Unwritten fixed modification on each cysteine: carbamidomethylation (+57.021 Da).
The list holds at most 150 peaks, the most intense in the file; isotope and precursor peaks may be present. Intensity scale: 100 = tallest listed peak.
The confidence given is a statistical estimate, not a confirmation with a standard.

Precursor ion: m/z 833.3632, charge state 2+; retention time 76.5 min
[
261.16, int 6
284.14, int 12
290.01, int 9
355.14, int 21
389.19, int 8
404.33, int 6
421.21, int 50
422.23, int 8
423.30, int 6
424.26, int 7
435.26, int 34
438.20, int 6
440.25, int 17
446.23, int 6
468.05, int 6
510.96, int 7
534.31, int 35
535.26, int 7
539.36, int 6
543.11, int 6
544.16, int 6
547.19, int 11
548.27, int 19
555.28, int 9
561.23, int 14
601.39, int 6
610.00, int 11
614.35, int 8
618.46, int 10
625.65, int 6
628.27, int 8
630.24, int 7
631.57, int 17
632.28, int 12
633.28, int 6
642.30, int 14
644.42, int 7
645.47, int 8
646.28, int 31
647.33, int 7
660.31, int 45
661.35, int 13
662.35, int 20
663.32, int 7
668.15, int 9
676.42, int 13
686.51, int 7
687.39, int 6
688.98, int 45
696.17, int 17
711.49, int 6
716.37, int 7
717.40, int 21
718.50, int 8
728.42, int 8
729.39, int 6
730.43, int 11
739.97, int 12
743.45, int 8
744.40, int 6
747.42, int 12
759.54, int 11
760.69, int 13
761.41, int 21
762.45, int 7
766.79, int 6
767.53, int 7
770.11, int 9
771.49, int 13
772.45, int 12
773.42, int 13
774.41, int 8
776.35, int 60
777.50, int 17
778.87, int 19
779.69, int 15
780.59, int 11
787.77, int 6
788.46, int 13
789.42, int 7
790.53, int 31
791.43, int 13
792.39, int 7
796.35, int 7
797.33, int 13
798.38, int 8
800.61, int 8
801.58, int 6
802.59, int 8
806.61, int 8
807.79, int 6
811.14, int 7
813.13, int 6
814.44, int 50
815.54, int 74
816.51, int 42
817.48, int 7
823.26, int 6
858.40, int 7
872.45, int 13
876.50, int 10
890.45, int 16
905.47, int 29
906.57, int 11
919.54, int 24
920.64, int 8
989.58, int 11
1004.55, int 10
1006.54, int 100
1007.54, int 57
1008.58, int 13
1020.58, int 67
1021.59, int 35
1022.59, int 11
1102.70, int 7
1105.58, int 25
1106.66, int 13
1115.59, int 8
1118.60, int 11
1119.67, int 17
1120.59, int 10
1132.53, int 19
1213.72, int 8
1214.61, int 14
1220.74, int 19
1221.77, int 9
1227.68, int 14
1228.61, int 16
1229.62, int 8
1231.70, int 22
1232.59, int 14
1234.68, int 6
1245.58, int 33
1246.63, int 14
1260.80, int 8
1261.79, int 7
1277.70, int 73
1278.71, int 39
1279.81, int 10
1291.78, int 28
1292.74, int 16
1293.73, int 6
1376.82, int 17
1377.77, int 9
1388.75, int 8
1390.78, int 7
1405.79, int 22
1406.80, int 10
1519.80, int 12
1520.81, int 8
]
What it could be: unknown
Neutral mass: 1664.712 Da

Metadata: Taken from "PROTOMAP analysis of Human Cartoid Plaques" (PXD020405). Species: Homo sapiens. Recorded for this sample: material: carotid atherosclerotic plaque tissue; clinical group: carotid atherosclerosis; method: SDS-PAGE in-gel tryptic digest, label-free LC-MS/MS; fraction: gel band 5. The digest was prepared with trypsin. Ions fragmented via CID. Expect fragment mass errors of up to 0.5 m/z.